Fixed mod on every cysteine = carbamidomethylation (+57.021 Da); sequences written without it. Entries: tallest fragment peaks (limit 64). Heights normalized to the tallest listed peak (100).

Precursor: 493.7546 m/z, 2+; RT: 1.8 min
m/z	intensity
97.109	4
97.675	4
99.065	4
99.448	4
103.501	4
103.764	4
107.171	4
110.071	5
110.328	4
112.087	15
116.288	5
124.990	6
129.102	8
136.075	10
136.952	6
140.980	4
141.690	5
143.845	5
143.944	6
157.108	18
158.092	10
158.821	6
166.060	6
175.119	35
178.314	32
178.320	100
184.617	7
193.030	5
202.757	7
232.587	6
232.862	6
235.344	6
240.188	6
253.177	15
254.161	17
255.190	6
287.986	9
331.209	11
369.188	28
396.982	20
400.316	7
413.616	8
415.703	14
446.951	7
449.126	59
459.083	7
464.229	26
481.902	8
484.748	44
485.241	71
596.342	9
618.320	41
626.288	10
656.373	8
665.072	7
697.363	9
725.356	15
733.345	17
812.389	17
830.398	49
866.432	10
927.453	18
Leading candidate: RPDEQVSR - near certain, 99%
Mods: none
Calculated monoisotopic mass: 985.4941 Da
Precursor error: +0.5 ppm
Share of listed intensity explained: 44%
Cleavages seen: 6 of 7
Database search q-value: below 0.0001
Observed mass: 985.495 Da
Labelled peaks: imm. R-NH3 112.087, y1-H2O+ 157.108, y1-NH3+ 158.092, y1+ 175.119, b2+ 254.161, b3+ 369.188, y7++ 415.703, prec-H2O++ 484.748, prec-NH3++ 485.241, y5+ 618.320, b5+ 626.288, a6+ 697.363, b6+ 725.356, y6+ 733.345, b7+ 812.389, y7+ 830.398

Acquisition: Sample conditions: organism: Homo sapiens; method: Orbitrap Fusion Lumos, trypsin digest, EThcD. The sample was digested using trypsin. The spectra were recorded with HCD fragmentation.